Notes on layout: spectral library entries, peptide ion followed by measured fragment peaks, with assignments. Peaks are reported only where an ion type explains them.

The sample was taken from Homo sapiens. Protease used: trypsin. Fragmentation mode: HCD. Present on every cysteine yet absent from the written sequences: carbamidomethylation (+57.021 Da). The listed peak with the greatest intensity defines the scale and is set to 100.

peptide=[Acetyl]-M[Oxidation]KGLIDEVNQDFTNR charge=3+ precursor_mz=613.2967
101.071 28 <Q immonium>
102.055 40 <E immonium>
112.087 5 <R-NH3 immonium>
120.081 100 <F immonium>
158.092 11 <y1-NH3>
175.119 72 <y1>
190.053 29 <b1>
254.150 6 <b2-CH4SO>
289.161 14 <y2>
299.208 6 <int KGL>
375.172 5 <b3>
390.209 40 <y3>
412.291 10 <int KGLI>
488.254 21 <b4>
519.266 5 <y4-H2O>
537.276 49 <y4>
601.336 7 <b5>
652.301 43 <y5>
716.366 18 <b6>
763.344 13 <y6-NH3>
780.362 27 <y6>
845.402 13 <b7>
877.383 22 <y7-NH3>
894.409 44 <y7>
976.453 5 <y8-NH3>
Chance of being right: 99%

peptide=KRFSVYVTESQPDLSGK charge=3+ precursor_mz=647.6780
120.081 3 <F immonium>
129.103 9 <y1-H2O>
130.087 5 <y1-NH3>
136.077 38 <Y immonium>
147.114 6 <y1>
183.114 3 <int VT-H2O>
185.093 4 <int PD-CO>
186.124 3 <y2-H2O>
201.124 5 <int VT>
203.104 11 <int TE-CO>
204.135 8 <y2>
213.088 15 <int PD>
216.099 7 <int SQ>
231.099 16 <int TE>
235.145 19 <int VY-CO>
263.141 7 <int VY>
268.178 2 <b2-NH3>
273.157 2 <y3-H2O>
285.205 4 <b2>
291.168 24 <y3>
300.119 5 <int TES-H2O>
318.132 2 <int TES>
326.173 7 <int PDL>
386.246 5 <y4-H2O>
404.252 34 <y4>
413.205 7 <int PDLS>
428.177 1 <int SQPD>
470.229 3 <int PDLSG>
501.296 2 <b4-H2O>
519.281 8 <y5>
590.382 12 <a5>
598.325 10 <y6-H2O>
600.368 5 <b5-H2O>
601.354 4 <b5-NH3>
616.333 100 <y6>
618.376 15 <b5>
654.348 1 <b11-H2O 2+>
726.383 7 <y7-H2O>
727.368 17 <y7-NH3>
753.445 12 <a6>
763.432 3 <b6-H2O>
764.416 4 <b6-NH3>
781.440 28 <b6>
813.418 3 <y8-H2O>
831.427 31 <y8>
852.515 17 <a7>
880.509 20 <b7>
942.451 5 <y9-H2O>
960.466 12 <y9>
963.546 6 <b8-H2O>
1043.498 3 <y10-H2O>
1044.505 3 <y10-H2O isotope>
1061.518 19 <y10>
1110.610 4 <b9>
Chance of being right: 99%

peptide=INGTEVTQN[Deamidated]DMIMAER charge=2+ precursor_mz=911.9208
175.119 20 <y1>
228.135 6 <b2>
229.118 4 <int EV>
304.161 9 <y2>
368.195 5 <b4-H2O>
375.200 35 <y3>
402.166 7 <int NGTE>
498.217 8 <b5-NH3>
506.240 75 <y4>
515.249 6 <b5>
596.312 8 <b6-H2O>
597.294 10 <b6-NH3>
614.308 9 <b6>
619.327 18 <y5>
697.353 16 <b7-H2O>
750.369 31 <y6>
843.425 10 <b8>
865.386 30 <y7>
903.417 9 <p-NH3 2+>
958.455 8 <b9>
980.425 77 <y8>
1091.465 7 <y9-NH3>
1108.478 42 <y9>
1209.531 100 <y10>
1308.607 28 <y11>
1437.632 9 <y12>
Chance of being right: 98%

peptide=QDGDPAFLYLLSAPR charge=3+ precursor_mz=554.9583
101.071 8 <a1>
120.081 99 <F immonium>
136.076 100 <Y immonium>
141.102 8 <int PA-CO>
158.092 8 <y1-NH3>
159.076 4 <int SA>
169.097 17 <int PA>
173.128 44 <int LS-CO>
175.119 33 <y1>
183.112 6 <int LS-H2O>
191.118 6 <int AF-CO>
199.180 14 <int LL-CO>
201.123 20 <int LS>
207.113 4 <y4-NH3 2+>
219.113 7 <int AF>
227.175 8 <int LL>
233.164 7 <int FL-CO>
244.092 4 <b2>
249.159 16 <int LY-CO>
255.145 37 <y2-NH3>
261.159 4 <int FL>
272.172 12 <y2>
277.154 10 <int LY>
316.165 13 <int PAF>
326.179 5 <y3-NH3>
343.209 15 <y3>
398.128 9 <b4-H2O>
399.113 5 <b4-NH3>
416.140 9 <b4>
429.252 6 <int PAFL>
430.240 62 <y4>
496.168 7 <b5-NH3>
525.314 6 <y5-H2O>
543.325 65 <y5>
566.220 5 <b6-H2O>
567.206 8 <b6-NH3>
584.232 18 <b6>
592.310 4 <int PAFLY>
638.402 4 <y6-H2O>
656.409 35 <y6>
714.278 5 <b7-NH3>
731.297 30 <b7>
819.470 35 <y7>
826.368 5 <b8-H2O>
827.356 4 <b8-NH3>
844.378 19 <b8>
932.558 5 <y8>
1007.457 5 <b9>
Chance of being right: 99%

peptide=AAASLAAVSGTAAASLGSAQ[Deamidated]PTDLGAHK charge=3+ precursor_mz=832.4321
143.082 31 <b2>
147.113 8 <y1>
212.103 11 <int AAS-H2O>
214.120 21 <b3>
230.114 11 <int AAS>
254.150 23 <int ASL-H2O>
272.161 11 <int ASL>
283.140 23 <b4-H2O>
301.150 12 <b4>
343.199 9 <int AASL>
396.225 39 <b5-H2O>
412.232 10 <y4>
414.234 24 <b5>
467.259 28 <b6-H2O>
485.274 11 <b6>
525.313 19 <y5>
538.300 7 <b7-H2O>
838.441 89 <y8>
877.433 13 <y19 2+>
911.959 11 <y20-H2O 2+>
912.437 7 <y20-NH3 2+>
920.962 27 <y20 2+>
949.471 12 <y9-H2O>
967.477 41 <y9>
970.494 24 <y21 2+>
1006.015 29 <y22 2+>
1038.531 25 <y10>
1041.519 23 <y23 2+>
1125.557 32 <y11>
1182.573 100 <y12>
1295.660 13 <y13>
1296.659 14 <y13 isotope>
1382.677 48 <y14>
1453.728 26 <y15>
1524.768 19 <y16>
1595.792 8 <y17>
Chance of being right: 99%

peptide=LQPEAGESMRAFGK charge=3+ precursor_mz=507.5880
120.081 2 <F immonium>
129.102 6 <y1-H2O>
130.086 2 <y1-NH3>
147.113 4 <y1>
186.123 2 <y2-H2O>
187.071 1 <int GE>
199.107 23 <int PE-CO>
204.134 7 <y2>
214.154 2 <a2>
225.123 18 <b2-NH3>
227.102 28 <int PE>
242.149 28 <b2>
298.139 10 <int PEA>
351.202 3 <y3>
355.159 2 <int QPE>
398.710 2 <y7 2+>
422.239 2 <y4>
427.207 16 <y12 3+>
484.203 3 <int PEAGE>
491.741 5 <y9 2+>
527.260 20 <y10 2+>
578.339 3 <y5>
582.775 6 <y11-H2O 2+>
591.780 13 <y11 2+>
631.303 6 <y12-H2O 2+>
640.307 100 <y12 2+>
695.822 4 <y13-NH3 2+>
709.378 3 <y6>
796.411 12 <y7>
964.463 1 <y9-H2O>
982.475 18 <y9>
1035.506 2 <y10-H2O>
1036.483 3 <y10-NH3>
1053.513 39 <y10>
1164.544 2 <y11-H2O>
1182.555 13 <y11>
Chance of being right: 99%